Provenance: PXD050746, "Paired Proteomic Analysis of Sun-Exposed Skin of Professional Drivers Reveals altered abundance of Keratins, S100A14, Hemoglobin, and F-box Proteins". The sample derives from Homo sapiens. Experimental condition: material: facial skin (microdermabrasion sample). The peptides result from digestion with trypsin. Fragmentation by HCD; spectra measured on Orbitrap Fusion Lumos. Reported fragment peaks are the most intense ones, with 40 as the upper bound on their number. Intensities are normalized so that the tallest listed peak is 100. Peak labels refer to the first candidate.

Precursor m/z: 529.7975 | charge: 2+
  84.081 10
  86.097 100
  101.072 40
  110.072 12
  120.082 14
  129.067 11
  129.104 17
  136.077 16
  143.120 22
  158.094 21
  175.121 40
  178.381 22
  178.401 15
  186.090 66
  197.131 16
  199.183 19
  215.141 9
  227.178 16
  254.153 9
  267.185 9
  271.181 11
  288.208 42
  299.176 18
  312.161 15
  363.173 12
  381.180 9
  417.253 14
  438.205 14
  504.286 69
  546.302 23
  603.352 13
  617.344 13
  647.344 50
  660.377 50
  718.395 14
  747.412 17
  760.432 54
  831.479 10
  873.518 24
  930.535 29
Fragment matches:
175.121	y1
288.208	y2
417.253	y3
546.302	y4
647.344	y5
760.432	y6
873.518	y7
930.535	y8
129.067	b1
186.090	b2
299.176	b3
101.072	a1
158.094	a2
271.181	a3
197.131	LT-H2O internal
199.183	LL-CO internal
215.141	LT internal
227.178	LL internal
86.097	imm(L/I)
Match: [+57.0215]-AGLLTEEIR
Certainty: 90%
Mods: carbamidomethylation on the N-terminus
Elemental formula: C45H79N13O16
Theoretical neutral mass: 1057.5768 Da
Precursor mass error: +3.5 ppm
Matched intensity: 61%
Cleavages seen: 8 of 8
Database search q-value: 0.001
Protein match: Alpha-2-macroglobulin-like protein 1 (A2ML1, A8K2U0)
Location: 991-999
Taxon: Homo sapiens
Measured neutral mass: 1057.580 Da
Order taken from the database: none